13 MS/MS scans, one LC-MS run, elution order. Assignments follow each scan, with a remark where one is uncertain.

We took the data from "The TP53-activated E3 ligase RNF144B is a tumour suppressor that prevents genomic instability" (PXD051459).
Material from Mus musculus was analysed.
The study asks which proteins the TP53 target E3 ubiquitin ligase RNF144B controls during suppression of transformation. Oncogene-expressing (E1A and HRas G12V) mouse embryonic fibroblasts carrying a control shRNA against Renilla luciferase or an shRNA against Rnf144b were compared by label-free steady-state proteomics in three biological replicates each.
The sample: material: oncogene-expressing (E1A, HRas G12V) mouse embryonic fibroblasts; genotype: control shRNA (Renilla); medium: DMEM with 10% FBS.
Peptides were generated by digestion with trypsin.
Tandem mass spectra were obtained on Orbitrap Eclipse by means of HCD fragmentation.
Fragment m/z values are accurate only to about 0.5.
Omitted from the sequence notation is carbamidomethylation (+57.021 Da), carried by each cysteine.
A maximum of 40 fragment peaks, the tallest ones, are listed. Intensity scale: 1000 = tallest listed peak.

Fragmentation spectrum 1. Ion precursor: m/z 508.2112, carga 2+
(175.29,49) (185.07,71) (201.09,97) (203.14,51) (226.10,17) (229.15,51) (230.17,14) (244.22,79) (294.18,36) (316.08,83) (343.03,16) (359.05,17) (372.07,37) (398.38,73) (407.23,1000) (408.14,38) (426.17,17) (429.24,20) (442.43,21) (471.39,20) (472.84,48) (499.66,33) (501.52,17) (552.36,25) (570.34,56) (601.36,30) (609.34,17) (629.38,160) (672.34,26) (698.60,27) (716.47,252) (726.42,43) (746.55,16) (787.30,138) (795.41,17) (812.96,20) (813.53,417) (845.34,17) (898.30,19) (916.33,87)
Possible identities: {"VEDNEIHC": "90%"}
Formula: C40H62N12O17S; Matched intensity: 17%; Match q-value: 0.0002
Peaks accounted for:
201.09 → a2
229.15 → b2
316.08 → y2
429.24 → y3
570.34 → b5-NH3
787.30 → y6
898.30 → y7-H2O
916.33 → y7

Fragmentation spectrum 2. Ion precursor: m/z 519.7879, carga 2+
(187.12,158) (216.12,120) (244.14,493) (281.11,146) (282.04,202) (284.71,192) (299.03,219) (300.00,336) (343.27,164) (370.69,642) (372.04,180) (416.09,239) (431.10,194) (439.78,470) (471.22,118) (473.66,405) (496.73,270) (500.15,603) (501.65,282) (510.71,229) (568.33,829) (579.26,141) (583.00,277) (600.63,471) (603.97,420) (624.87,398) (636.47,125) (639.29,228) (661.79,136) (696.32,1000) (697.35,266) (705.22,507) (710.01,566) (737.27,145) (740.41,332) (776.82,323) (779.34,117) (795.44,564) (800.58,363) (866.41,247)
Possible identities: {"SGVVGAPQPAR": "99%"}
Formula: C44H75N15O14; Matched intensity: 30%; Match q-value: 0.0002
Peaks accounted for:
216.12 → a3
244.14 → b3
284.71 → y5²⁺
343.27 → y3 or b4
471.22 → y4 or b6
510.71 → prec-H2O²⁺
568.33 → y5
639.29 → y6
696.32 → y7 or b8
795.44 → y8

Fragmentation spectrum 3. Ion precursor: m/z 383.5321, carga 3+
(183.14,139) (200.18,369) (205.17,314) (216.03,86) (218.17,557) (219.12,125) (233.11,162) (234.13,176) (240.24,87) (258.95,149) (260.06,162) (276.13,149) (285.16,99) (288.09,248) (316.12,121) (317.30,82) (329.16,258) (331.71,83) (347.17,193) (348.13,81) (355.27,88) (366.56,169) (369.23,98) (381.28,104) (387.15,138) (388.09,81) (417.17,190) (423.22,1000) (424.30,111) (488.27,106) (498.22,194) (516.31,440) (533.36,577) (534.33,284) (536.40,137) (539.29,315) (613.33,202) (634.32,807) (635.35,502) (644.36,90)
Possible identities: {"DAETTLTELR": "50%", "M(ox)QQEVVELR picked at isotope +1": "20%"}
The evidence is split between these peptides.
Peaks accounted for (best match):
288.09 → y2 or a3
366.56 → b7²⁺ or y6²⁺
417.17 → y3 or b4

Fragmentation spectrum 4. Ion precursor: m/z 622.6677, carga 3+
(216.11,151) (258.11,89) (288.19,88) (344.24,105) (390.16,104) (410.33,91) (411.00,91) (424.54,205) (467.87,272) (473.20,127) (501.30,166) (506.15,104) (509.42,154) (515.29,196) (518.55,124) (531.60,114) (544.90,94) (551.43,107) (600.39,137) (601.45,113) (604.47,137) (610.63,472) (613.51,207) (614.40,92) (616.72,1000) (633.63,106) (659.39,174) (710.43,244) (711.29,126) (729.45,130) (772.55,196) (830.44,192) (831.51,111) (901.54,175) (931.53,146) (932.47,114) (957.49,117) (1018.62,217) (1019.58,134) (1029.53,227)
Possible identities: {"RPELLTHSTTEVTQPR picked at isotope +1": "90%"}
Formula: C79H133N25O27; Matched intensity: 50%
Peaks accounted for:
424.54 → b7²⁺
467.87 → b8²⁺
501.30 → y4
509.42 → b9-H2O²⁺
518.55 → b9²⁺
600.39 → y5
616.72 → prec-H2O³⁺
633.63 → b11²⁺
710.43 → b6
711.29 → b6 isotope
729.45 → y6
830.44 → y7
831.51 → y7 isotope
931.53 → y8
1018.62 → y9
1019.58 → y9 isotope

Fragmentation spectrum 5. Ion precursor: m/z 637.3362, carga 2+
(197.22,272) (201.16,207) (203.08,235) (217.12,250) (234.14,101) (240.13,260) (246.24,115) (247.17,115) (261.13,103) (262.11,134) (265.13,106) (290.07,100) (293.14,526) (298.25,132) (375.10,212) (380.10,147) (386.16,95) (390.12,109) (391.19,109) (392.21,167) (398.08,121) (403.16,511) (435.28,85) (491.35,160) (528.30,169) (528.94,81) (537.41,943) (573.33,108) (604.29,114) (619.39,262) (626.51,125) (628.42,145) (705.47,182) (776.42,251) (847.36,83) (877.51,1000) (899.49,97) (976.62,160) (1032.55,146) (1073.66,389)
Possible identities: {"AEPVTATLSEQK": "99%"}
Formula: C54H92N14O21; Matched intensity: 43%; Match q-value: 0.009
Peaks accounted for:
201.16 → b2
298.25 → b3
491.35 → y4
537.41 → y10²⁺
604.29 → y5
628.42 → prec-H2O²⁺
705.47 → y6
776.42 → y7
877.51 → y8
976.62 → y9
1073.66 → y10

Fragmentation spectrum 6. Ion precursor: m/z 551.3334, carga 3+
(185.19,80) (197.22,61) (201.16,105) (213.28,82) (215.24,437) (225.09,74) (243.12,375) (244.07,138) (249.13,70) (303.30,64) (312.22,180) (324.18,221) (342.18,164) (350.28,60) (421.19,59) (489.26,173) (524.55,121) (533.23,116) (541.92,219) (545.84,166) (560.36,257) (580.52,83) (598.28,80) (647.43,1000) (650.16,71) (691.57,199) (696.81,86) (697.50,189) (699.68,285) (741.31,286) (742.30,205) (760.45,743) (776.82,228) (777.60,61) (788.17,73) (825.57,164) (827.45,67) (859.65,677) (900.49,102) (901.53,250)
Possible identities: {"RLQLSVQKPDQVIK": "99%"}
Formula: C73H130N22O21; Matched intensity: 25%; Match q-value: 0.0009
Peaks accounted for:
350.28 → y6²⁺
580.52 → b5-H2O
598.28 → b5
647.43 → b11²⁺
696.81 → b12²⁺
697.50 → b6
699.68 → y6
825.57 → b7
827.45 → y7

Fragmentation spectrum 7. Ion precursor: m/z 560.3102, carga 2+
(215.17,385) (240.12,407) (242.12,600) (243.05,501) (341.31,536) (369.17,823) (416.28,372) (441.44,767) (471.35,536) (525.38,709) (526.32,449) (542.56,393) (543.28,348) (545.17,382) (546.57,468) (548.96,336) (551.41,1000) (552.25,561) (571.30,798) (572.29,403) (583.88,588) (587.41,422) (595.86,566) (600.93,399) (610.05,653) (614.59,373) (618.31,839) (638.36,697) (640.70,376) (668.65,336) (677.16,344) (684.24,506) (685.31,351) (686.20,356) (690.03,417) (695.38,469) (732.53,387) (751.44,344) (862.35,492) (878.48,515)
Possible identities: {"(pyro)-QQEIIHLQK": "95%"}
Formula: C50H82N14O15; Matched intensity: 24%; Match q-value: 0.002
Peaks accounted for:
240.12 → b2
341.31 → a3
369.17 → b3
525.38 → y4
551.41 → prec-H2O²⁺
638.36 → y5
732.53 → b6
751.44 → y6

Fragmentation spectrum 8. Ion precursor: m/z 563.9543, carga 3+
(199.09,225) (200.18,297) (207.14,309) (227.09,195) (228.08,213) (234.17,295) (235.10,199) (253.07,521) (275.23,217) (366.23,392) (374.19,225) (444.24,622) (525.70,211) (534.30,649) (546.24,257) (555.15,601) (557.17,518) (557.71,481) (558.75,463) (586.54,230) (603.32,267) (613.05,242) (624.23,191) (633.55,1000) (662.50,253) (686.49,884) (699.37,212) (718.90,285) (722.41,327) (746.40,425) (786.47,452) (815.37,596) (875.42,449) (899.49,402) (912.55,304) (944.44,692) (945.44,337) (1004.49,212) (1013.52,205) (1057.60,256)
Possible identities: {"RTADLEEELVCVQK": "99%"}
Formula: C70H120N20O26S; Matched intensity: 43%; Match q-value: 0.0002
Peaks accounted for:
275.23 → y2
374.19 → y3
444.24 → b4
534.30 → y4
557.17 → b5
624.23 → y10²⁺
686.49 → b6
699.37 → b12-H2O²⁺
746.40 → y6
815.37 → b7
875.42 → y7
944.44 → b8
945.44 → b8 isotope
1004.49 → y8
1057.60 → b9

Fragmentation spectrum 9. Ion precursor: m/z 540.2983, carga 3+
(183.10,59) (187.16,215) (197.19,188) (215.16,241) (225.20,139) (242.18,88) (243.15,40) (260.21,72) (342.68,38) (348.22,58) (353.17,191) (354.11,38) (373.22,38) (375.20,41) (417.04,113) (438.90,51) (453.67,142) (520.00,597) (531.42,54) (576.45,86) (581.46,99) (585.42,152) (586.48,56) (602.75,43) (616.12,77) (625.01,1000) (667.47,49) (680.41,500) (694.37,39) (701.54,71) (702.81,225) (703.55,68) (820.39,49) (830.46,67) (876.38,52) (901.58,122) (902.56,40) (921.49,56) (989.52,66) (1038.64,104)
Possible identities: {"ELQPIHAEDGGVLLK": "99%"}
Formula: C72H119N19O23; Matched intensity: 70%; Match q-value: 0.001
Peaks accounted for:
187.16 → y3²⁺
215.16 → a2
225.20 → b2-H2O
242.18 → y2-H2O
260.21 → y2
353.17 → b3-H2O
354.11 → b3-H2O isotope
373.22 → y3
417.04 → y12³⁺
520.00 → y10²⁺
576.45 → y11²⁺
581.46 → b5
625.01 → y12²⁺
680.41 → b13²⁺
701.54 → y7
830.46 → y8
901.58 → y9
902.56 → y9 isotope
1038.64 → y10

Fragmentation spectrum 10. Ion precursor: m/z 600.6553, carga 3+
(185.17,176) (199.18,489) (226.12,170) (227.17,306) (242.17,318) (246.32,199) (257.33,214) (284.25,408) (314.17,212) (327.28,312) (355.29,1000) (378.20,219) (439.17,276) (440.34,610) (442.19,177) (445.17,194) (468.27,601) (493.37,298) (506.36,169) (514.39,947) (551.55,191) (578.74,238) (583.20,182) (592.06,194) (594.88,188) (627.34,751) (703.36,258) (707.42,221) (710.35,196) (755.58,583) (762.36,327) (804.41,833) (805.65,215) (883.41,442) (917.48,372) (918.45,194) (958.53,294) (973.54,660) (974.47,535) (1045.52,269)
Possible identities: {"REVEIQQLTEELQGK": "99%"}
Formula: C76H130N22O28; Matched intensity: 35%; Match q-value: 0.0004
Peaks accounted for:
314.17 → y3-H2O or b5²⁺
378.20 → b6²⁺
442.19 → b7²⁺
445.17 → y4
514.39 → b4 or y9-H2O²⁺
594.88 → prec-H2O³⁺
627.34 → b5
703.36 → y6
804.41 → y7
883.41 → b7
917.48 → y8
918.45 → y8 isotope
1045.52 → y9

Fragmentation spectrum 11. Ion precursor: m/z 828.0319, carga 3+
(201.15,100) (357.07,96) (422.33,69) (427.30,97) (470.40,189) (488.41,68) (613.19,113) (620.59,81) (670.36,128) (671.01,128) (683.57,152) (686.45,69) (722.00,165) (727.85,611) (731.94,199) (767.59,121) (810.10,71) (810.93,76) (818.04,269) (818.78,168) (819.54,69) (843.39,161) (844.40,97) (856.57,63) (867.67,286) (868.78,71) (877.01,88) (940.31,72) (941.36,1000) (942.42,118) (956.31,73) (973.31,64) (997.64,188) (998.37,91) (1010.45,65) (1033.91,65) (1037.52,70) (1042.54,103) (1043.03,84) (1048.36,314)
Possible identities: {"DGEPPQMLLEDSNNVDDSVHDR": "90%"}
Formula: C100H156N30O42S; Matched intensity: 22%; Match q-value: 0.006
Peaks accounted for:
422.33 → y7²⁺
427.30 → y3
613.19 → y5 or b11²⁺
620.59 → y16³⁺ or y11-H2O²⁺
727.85 → y19³⁺
843.39 → y7
844.40 → y7 isotope
1042.54 → y18²⁺

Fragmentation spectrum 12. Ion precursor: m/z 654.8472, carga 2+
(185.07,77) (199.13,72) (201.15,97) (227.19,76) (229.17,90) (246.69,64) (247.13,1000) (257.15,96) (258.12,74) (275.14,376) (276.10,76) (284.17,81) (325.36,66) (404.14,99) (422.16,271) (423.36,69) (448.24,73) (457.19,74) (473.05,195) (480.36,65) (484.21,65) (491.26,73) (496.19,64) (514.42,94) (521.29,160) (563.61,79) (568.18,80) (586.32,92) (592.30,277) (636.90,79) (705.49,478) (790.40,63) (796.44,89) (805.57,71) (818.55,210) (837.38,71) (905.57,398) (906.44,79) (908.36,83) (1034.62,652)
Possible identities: {"(pyro)-QQHNTLLSEKK": "95%"}
Formula: C56H93N17O19; Matched intensity: 43%; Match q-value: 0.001
Peaks accounted for:
257.15 → y2-H2O
275.14 → y2
404.14 → y3
586.32 → y5-H2O
592.30 → b5
705.49 → b6
818.55 → y7 or b7
905.57 → b8
906.44 → b8 isotope
1034.62 → b9

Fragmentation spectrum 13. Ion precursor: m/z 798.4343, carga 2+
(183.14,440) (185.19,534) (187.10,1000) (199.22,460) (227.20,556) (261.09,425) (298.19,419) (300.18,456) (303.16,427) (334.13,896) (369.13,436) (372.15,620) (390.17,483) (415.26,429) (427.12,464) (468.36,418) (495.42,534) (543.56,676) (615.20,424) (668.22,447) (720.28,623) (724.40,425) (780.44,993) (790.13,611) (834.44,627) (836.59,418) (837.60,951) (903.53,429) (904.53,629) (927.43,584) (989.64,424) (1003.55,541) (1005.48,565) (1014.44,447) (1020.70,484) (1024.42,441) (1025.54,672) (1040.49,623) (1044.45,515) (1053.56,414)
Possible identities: {"EGLRRGLPSSSPSPR": "90%"}
Formula: C66H114N24O22; Matched intensity: 11%; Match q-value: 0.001
Peaks accounted for:
187.10 → b2
300.18 → b3
927.43 → y9
1053.56 → b10